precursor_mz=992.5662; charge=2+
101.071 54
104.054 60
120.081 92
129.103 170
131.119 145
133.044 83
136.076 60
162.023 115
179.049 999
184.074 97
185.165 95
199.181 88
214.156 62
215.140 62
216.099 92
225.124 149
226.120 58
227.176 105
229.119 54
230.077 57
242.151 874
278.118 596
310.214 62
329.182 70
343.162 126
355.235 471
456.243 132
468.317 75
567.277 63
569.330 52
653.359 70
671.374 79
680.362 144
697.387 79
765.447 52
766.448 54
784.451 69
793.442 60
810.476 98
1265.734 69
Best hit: IQLIDNLLDKVNTLIVC[+57.0215]
Estimated confidence: almost certain, 99%
Formula: C88H154N22O27S
Monoisotopic mass: 1983.1074 Da
Error: +5.2 ppm
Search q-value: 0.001
Peptide ends: one end was not made by the enzyme
Residues the ladder does not order: I1-Q2, D5-N6, L8-I15
Identified fragments: 179.049 y(1); 278.118 y(2); 242.151 b(2); 355.235 b(3); 468.317 b(4); 697.387 b(6); 810.476 b(7); 225.124 b(2)-NH3; 680.362 b(6)-NH3; 793.442 b(7)-NH3; 214.156 a(2); 199.181 int LI-CO; 215.140 int TL; 216.099 int NT; 227.176 int LI; 229.119 int ID; 230.077 int DN; 329.182 int NTL; 343.162 int IDN; 456.243 int LIDN; 101.071 immonium Q; 133.044 immonium C(cam)

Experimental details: Organism of origin: Neurospora crassa. Recorded for this sample: strain: FGSC 2489; genotype: wild type; medium: Vogel's salts, pre-grown on 2% sucrose; treatment: cellobiose; dose: 0.5%; time: 2 minute. Peptides were produced with trypsin as the protease. Spectrometer: Q Exactive.